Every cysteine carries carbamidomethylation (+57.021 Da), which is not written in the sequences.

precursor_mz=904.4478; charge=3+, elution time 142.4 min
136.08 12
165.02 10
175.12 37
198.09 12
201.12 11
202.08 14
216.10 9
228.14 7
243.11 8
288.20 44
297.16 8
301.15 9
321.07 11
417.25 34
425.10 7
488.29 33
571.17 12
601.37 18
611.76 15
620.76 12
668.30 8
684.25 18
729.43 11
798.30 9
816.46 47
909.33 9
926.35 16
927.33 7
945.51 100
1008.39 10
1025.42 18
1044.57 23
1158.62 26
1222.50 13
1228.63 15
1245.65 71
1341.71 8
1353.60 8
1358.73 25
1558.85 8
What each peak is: 136.08 immonium Y, 175.12 y1, 198.09 internal-SQ-H2O, 201.12 internal-IS, 202.08 internal-SN, 216.10 internal-SQ, 288.20 y2, 301.15 internal-SNV, 417.25 y3, 816.46 y7, 945.51 y8, 1044.57 y9, 1158.62 y10, 1222.50 b10-H2O, 1228.63 y11-NH3, 1245.65 y11, 1341.71 y12-NH3, 1353.60 b11, 1358.73 y12
Top hit: (+43.01)-YSSQLAQMQCLISNVEAQLSEIR
Estimated confidence: 90%
Elemental formula: C113H187N33O40S2 | Protein match: Keratin, type I cuticular Ha6 (KRT36, O76013) | Residues whose order the peaks leave open: Y1-L11, A17-S20

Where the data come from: The origin of the sample is Homo sapiens. Sample conditions: strain: HEK293; material: cells; method: affinity purification LC-MS/MS, Q Exactive; treatment: GST control bait. The proteins had been digested by trypsin. The spectra were recorded with HCD fragmentation.